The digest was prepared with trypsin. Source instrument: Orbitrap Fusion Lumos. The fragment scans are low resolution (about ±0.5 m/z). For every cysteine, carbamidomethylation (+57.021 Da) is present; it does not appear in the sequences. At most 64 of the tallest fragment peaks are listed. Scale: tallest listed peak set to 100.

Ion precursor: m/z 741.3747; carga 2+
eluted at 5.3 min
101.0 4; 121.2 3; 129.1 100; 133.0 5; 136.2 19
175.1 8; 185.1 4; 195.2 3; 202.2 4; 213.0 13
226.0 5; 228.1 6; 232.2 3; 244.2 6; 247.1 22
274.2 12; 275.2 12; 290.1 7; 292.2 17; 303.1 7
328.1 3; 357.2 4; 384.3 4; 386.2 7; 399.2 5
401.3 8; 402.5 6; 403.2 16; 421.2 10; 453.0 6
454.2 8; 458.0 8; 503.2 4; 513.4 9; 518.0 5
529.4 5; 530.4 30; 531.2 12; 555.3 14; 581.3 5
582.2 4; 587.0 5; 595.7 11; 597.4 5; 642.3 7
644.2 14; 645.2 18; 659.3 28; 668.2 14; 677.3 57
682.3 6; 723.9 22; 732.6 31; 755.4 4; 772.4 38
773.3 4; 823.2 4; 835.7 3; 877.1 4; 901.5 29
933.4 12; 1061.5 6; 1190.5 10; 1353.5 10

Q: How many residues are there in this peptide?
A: 11 residues long.

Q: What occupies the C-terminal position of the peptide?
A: K (lysine).

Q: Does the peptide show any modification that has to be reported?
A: No modification to report.

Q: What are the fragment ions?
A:
- a1, 101.0
- y1-H2O, 129.1
- Imm-Y, 136.2
- b2-H2O, 274.2
- b2, 292.2
- y2, 303.1
- y3-NH3, 399.2
- b3-H2O, 403.2
- b3, 421.2
- y4-NH3, 513.4
- y4, 530.4
- b4, 581.3
- y9 2+, 595.7
- y5-NH3, 642.3
- y5, 659.3
- y10 2+, 677.3
- a5, 682.3
- precursor-H2O 2+, 732.6
- y6-NH3, 755.4
- y6, 772.4
- y6 isotope, 773.3
- b6, 823.2
- y7, 901.5
- y8, 1061.5
- y9, 1190.5
- y10, 1353.5

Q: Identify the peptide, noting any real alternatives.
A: KYECELENLRK
Estimated probability: 0.99
Runners-up: nothing close

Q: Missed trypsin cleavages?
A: The sequence shows 2: after K1 and R10.

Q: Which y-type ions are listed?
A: y2, y4, y5, y6, y7, y8, y9 and y10.

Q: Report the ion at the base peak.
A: m/z 129.1 corresponds to y1-H2O, i.e. the last residue (K), charge 1+ after loss of water.